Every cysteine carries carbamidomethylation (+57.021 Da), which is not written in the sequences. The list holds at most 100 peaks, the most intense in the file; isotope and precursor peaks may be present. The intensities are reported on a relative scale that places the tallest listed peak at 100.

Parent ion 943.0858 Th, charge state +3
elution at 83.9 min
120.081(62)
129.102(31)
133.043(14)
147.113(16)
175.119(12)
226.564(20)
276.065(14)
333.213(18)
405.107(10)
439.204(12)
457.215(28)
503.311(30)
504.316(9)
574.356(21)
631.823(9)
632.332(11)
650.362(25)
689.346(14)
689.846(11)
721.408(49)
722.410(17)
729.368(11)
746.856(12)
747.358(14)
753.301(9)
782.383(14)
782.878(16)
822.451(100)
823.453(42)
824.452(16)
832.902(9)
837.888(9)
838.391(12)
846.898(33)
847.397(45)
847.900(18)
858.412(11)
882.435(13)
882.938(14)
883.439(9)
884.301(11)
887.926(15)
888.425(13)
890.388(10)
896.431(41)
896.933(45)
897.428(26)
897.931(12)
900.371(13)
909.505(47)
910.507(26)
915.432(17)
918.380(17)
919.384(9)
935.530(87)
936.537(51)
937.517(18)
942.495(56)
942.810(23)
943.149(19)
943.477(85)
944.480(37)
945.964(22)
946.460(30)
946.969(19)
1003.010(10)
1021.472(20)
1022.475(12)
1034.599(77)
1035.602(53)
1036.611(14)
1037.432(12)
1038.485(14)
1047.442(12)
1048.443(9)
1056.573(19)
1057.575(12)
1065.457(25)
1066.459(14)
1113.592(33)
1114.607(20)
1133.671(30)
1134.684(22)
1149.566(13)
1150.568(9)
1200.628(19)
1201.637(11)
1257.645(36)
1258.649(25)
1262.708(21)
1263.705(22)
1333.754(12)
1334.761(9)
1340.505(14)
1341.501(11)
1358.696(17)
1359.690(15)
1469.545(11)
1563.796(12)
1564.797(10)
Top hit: ENGRPGCFFCDETGSGFSTFAGLSVK
Posterior probability: 0.99
Monoisotopic mass: 2826.2378 Da | Error: -0.8 ppm | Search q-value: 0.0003 | Measured neutral mass: 2826.236 Da
Assigned peaks:
y1 147.113
y3 333.213
y5 503.311
y6 574.356
y9 909.505
y10 1056.573
y11 1113.592
y12 1200.628
y13 1257.645
y14 1358.696
b4 457.215
b8 918.380
b9 1065.457
b11 1340.505
b12 1469.545
y1-H2O 129.102
b4-H2O 439.204
b7-H2O 753.301
b8-H2O 900.371
b9-H2O 1047.442
a8 890.388
CDE internal 405.107
Imm-F 120.081
Imm-C(cam) 133.043
y5 isotope 504.316
y9 isotope 910.507
b8 isotope 919.384
b9-H2O isotope 1048.443
y10 isotope 1057.575
b9 isotope 1066.459
y12 isotope 1201.637
y13 isotope 1258.649
b11 isotope 1341.501
y14 isotope 1359.690

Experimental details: The sample was obtained from Fervidobacterium pennivorans DSM 9078. The sample: strain: DSM 9078; genome: CP003260. Proteins were subjected to digestion with trypsin. Which instrument? Orbitrap Exploris 480.